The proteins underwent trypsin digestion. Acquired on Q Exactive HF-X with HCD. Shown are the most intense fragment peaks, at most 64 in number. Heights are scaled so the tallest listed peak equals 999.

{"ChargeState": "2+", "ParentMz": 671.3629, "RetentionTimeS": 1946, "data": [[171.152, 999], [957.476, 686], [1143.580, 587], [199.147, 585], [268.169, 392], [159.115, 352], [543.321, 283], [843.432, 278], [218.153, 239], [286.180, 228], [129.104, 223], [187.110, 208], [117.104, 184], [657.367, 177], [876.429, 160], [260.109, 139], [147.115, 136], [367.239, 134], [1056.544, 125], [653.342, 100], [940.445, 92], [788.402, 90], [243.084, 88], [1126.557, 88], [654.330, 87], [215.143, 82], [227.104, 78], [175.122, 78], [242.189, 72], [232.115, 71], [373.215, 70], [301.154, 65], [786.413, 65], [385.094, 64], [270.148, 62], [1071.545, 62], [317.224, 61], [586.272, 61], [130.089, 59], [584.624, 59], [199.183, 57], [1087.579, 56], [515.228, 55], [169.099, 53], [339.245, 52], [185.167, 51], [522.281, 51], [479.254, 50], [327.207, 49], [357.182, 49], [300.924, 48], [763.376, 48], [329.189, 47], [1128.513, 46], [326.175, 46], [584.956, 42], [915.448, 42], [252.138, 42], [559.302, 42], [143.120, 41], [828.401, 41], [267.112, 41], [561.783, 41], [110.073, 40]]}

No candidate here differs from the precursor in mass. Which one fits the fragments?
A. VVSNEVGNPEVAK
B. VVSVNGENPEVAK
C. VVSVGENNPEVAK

Result: B, VVSVNGENPEVAK.

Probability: 0.99
Annotation:
mz,ion
171.152,a2
957.476,y9
1143.580,y11
199.147,b2
268.169,b3-H2O
159.115,internal VS-CO
543.321,y5
843.432,y8
218.153,y2
286.180,b3
129.104,y1-H2O
187.110,internal VS
657.367,y6
147.115,y1
367.239,b4-H2O
1056.544,y10
940.445,y9-NH3
1126.557,y11-NH3
227.104,internal PE
301.154,internal SVN
786.413,y7
317.224,y3
130.089,y1-NH3
169.099,internal VS-H2O
329.189,y6(2+)
326.175,internal PEV